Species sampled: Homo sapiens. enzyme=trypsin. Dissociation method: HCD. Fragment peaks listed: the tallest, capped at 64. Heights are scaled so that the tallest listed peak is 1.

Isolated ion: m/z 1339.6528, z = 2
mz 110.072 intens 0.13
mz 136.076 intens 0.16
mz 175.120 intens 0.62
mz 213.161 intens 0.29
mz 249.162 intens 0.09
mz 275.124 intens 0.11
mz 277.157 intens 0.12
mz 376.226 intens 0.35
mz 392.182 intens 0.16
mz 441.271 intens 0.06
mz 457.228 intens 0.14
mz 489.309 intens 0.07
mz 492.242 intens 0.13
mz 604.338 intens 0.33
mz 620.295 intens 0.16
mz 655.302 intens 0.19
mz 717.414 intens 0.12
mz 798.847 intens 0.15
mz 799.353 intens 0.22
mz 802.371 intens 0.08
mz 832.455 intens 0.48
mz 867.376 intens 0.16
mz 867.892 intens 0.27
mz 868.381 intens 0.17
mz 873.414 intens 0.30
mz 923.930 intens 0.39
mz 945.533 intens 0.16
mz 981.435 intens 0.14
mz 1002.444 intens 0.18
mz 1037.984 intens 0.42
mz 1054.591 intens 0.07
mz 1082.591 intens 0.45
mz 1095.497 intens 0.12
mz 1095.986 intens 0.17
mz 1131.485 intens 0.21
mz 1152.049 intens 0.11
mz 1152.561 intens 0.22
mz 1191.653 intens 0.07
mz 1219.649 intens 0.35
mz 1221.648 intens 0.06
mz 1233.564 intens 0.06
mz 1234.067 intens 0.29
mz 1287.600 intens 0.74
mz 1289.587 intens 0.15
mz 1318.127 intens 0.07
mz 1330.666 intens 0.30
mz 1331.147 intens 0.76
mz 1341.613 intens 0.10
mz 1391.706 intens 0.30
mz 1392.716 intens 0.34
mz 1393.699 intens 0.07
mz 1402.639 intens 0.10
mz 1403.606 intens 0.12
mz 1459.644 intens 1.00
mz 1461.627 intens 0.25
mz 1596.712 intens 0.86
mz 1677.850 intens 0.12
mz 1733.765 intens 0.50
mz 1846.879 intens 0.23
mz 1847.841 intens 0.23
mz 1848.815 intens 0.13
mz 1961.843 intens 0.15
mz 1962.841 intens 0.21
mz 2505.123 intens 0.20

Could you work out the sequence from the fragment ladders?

The precursor at m/z 1339.6528 with charge 2+ has a neutral mass of 2677.291 Da.

Reading the y ions from the C-terminus, with water plus a proton (19.018) as the start:
y1 175.120: +156.102 = R
y ion 492.242: +317.122 = a gap, perhaps M + W
y ion 655.302: +163.060 = Y
y ion 802.371: +147.069 = F
y ion 873.414: +71.043 = A
y ion 1002.444: +129.030 = E
y ion 1131.485: +129.041 = E
y ion 1961.843: +830.358 = an unassigned stretch
Going from the last y ion to the whole peptide (MH+): 716.46 = an unassigned stretch

Reading from the N-terminal end, the b series starts at a proton (1.007):
b2 213.161: +212.154 = a gap, perhaps L/I + V
b3 376.226: +163.065 = Y
b4 489.309: +113.083 = L/I
b5 604.338: +115.029 = D
b6 717.414: +113.076 = L/I
b7 832.455: +115.041 = D
b8 945.533: +113.078 = L/I
b9 1082.591: +137.058 = H
b10 1219.649: +137.058 = H
b12 1391.706: +172.057 = a gap, perhaps D + G

The complement of y 1131.485 lies 156.11 from b 1391.706: possibly R

Reading, N- to C-terminus: <212.154>YLDLDLHH<172.057><156.11>EEAFY<317.122>R (unresolved stretches are given as masses). Any L could be I.

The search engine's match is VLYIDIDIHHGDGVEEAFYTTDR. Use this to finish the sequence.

212.154: VL, 212.152 by calculation
172.057: GD, 172.048 by calculation
156.11: GV, 156.090 by calculation
317.122: TTD, 317.122 by calculation
Whole peptide: calculated 2677.266 Da, measured 2677.291.

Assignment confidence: high
Labelled peaks: 110.072 imm. H, 136.076 imm. Y, 175.120 y1, 213.161 b2, 249.162 int. LY-CO, 275.124 int. HH, 277.157 int. LY, 376.226 b3, 392.182 int. YID, 457.228 int. IDID, 489.309 b4, 492.242 y4, 604.338 b5, 655.302 y5, 717.414 b6, 798.847 y14(2+), 799.353 y14(2+)+i, 802.371 y6, 832.455 b7, 867.376 y15(2+), 873.414 y7, 923.930 y16(2+), 945.533 b8, 981.435 y17(2+), 1002.444 y8, 1037.984 y18(2+), 1082.591 b9, 1095.497 y19(2+), 1131.485 y9, 1152.049 y20(2+), 1191.653 a10, 1219.649 b10, 1233.564 y21(2+), 1287.600 y11, 1331.147 prec-NH3(2+), 1391.706 b12, 1392.716 b12+i, 1402.639 y12, 1459.644 y13, 1596.712 y14, 1733.765 y15, 1961.843 y17, 1962.841 y17+i